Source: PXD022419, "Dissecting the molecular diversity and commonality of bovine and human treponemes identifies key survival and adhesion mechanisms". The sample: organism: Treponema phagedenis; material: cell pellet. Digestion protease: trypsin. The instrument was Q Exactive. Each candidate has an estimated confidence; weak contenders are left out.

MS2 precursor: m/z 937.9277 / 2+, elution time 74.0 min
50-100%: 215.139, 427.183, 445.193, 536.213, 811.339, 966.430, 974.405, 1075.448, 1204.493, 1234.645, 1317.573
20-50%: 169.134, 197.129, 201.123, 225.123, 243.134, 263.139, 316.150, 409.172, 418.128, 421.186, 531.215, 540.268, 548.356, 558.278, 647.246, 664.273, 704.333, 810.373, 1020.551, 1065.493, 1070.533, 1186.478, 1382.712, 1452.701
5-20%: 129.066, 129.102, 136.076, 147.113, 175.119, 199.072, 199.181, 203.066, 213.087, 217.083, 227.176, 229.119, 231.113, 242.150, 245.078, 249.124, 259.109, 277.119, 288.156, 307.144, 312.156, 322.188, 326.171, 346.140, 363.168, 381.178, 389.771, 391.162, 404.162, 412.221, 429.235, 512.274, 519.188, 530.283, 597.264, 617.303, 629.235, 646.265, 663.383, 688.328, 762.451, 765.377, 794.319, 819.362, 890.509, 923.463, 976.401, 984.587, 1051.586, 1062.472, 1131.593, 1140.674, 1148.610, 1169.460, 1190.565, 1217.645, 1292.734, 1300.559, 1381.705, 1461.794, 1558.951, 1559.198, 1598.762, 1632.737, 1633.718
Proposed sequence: EISDILETYFQDNC(cam)K
Reliability: 99%
Modifications: carbamidomethylation on C14
Theoretical neutral mass: 1873.8404 Da
Error: +0.2 ppm
Cleavages seen: 12 of 14
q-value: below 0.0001
Neutral mass: 1873.841 Da
Ions assigned:
- 129.102: y1-H2O
- 136.076: immonium Y
- 147.113: y1
- 199.181: int. IL-CO
- 201.123: int. IS
- 203.066: int. SD
- 215.139: a2
- 225.123: b2-H2O
- 227.176: int. IL
- 229.119: int. DI
- 243.134: b2
- 307.144: y2
- 312.156: b3-H2O
- 316.150: int. ISD
- 391.162: int. FQD
- 404.162: y3-NH3
- 421.186: y3
- 427.183: b4-H2O
- 429.235: int. ISDI
- 445.193: b4
- 519.188: y4-NH3
- 530.283: a5
- 536.213: y4
- 540.268: b5-H2O
- 558.278: b5
- 646.265: y5-H2O
- 647.246: y5-NH3
- 664.273: y5
- 794.319: y6-NH3
- 811.339: y6
- 974.405: y7
- 1075.448: y8
- 1186.478: y9-H2O
- 1204.493: y9
- 1300.559: y10-NH3
- 1317.573: y10
- 1632.737: y13